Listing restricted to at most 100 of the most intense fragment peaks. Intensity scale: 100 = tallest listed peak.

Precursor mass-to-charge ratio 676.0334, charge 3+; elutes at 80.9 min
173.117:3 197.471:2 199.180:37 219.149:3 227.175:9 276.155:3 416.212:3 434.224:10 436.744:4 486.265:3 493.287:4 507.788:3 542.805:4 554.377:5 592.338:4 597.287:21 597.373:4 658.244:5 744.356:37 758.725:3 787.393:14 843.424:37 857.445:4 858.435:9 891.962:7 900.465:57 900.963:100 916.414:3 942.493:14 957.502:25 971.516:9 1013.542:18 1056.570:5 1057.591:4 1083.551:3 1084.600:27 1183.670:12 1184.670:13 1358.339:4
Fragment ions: 276.155 [y2], 434.224 [y4], 597.287 [y5], 744.356 [y6], 843.424 [y7], 942.493 [y8], 227.175 [b2], 787.393 [b7], 1084.600 [b10], 542.805 [b10 2+], 1183.670 [b11], 592.338 [b11 2+], 416.212 [y4-H2O], 199.180 [a2], 1013.542 [p 2+], 1184.670 [b11 iso1]
Peptide matches:
1) IISSDRDLLAVVFYGTEK (0.99)
Modifications: none
Molecular formula: C92H148N22O29
Monoisotopic mass: 2025.0783 Da
Error: +0.1 ppm
Stretches of unproven order: S3-D7, L8-A10, G15-T16, E17-K18

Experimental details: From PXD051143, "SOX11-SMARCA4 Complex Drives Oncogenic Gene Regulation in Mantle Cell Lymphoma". Sample origin: Homo sapiens. Recorded for this sample: strain: JVM2; material: nuclear protein extract; genotype: BioID2 only (control); treatment: doxycycline 0.1 ug/mL and biotin 50 uM; time: 24 h; extract: streptavidin pull-down of biotinylated proteins. For digestion, trypsin was used. Precursors were fragmented using HCD; instrument: Orbitrap Fusion Lumos.